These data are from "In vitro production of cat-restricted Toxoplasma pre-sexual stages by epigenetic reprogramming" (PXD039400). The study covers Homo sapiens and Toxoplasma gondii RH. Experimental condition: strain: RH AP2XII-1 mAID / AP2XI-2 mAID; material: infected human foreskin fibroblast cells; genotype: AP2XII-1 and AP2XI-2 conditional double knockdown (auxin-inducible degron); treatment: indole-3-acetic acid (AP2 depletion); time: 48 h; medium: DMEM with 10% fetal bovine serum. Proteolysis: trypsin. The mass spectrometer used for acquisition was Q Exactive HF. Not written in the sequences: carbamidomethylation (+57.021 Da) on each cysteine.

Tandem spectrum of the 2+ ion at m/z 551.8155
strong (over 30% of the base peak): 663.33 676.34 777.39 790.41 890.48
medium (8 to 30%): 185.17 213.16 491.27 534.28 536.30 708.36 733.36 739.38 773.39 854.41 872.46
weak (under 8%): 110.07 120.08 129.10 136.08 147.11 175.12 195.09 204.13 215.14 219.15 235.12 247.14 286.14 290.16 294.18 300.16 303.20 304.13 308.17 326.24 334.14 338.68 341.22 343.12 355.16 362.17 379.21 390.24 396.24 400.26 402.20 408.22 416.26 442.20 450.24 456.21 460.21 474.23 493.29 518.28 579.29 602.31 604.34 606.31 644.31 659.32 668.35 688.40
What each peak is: [(175.12, "y1 +R"), (450.24, "y3 +QF"), (579.29, "y4 +E"), (676.34, "y5 +P"), (338.68, "y5^2"), (777.39, "y6 +T"), (890.48, "y7 +L"), (213.16, "b2 +VL"), (326.24, "b3 +L"), (659.32, "y5-17"), (872.46, "y7-18"), (185.17, "a2"), (215.14, "internal LT"), (355.16, "internal PEQ"), (456.21, "internal TPEQ"), (120.08, "imm(F)")]
Putative peptide: VLLTPEQFR
How sure: 99%
Monoisotopic mass: 1101.6182 Da
Mass error: -1.6 ppm
Explained intensity: 51%
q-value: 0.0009
From protein: Peptide-methionine (R)-S-oxide reductase (BN1205_099150, A0A125YGC0)
Organism: Toxoplasma gondii
Neutral mass: 1101.616 Da
Residues the ladder does not order: V1-L2, Q7-F8
Likely interfering peptide: VFDAIM[Oxidation]NFK [z=2] - y1 147.11, b2 247.14, y2 294.18, b3 362.17, y3 408.22, y5 668.35, y6 739.38, y7 854.41